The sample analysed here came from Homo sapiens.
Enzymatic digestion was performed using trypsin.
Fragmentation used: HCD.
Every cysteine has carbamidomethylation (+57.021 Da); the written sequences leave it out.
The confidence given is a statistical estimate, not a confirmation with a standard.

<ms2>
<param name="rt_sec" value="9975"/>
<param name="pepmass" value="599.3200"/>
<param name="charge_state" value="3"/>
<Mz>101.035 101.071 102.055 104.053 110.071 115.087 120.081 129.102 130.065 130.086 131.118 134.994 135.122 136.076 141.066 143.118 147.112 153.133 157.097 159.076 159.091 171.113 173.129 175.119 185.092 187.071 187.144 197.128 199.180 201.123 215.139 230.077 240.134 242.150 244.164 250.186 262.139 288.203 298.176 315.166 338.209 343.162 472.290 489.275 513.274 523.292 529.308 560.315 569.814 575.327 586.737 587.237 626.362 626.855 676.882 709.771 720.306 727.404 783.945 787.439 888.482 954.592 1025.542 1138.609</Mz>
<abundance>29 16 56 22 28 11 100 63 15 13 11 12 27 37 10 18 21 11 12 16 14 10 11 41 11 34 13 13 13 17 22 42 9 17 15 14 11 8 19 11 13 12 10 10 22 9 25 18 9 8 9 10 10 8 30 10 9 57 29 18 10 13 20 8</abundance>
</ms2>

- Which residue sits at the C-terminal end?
  K = lysine.

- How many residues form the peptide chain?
  It has 15 residues.

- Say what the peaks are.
  * 101.035 = b1
* 101.071 = imm. Q
* 102.055 = imm. E
* 110.071 = imm. H
* 129.102 = y1-H2O
* 130.086 = y1-NH3
* 147.112 = y1
* 230.077 = b2
* 262.139 = y2
* 315.166 = a3
* 343.162 = b3
* 513.274 = y8 2+
* 569.814 = y9 2+
* 575.327 = b10 2+
* 626.362 = y10 2+
* 676.882 = y11 2+
* 727.404 = y12 2+
* 783.945 = y13 2+
* 888.482 = y7
* 1025.542 = y8
* 1138.609 = y9

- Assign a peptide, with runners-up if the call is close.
    [Carbamyl]-GELTTLIHQLQEKDK (confidence 0.99)

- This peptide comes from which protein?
  Kinectin (KTN1, Q86UP2), residues 325 to 339.

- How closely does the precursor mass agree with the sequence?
  The error is -5.2 ppm relative to the theoretical m/z of 599.3231.

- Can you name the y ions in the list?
  y1, y2, y7, y8, y9, y10, y11, y12 and y13.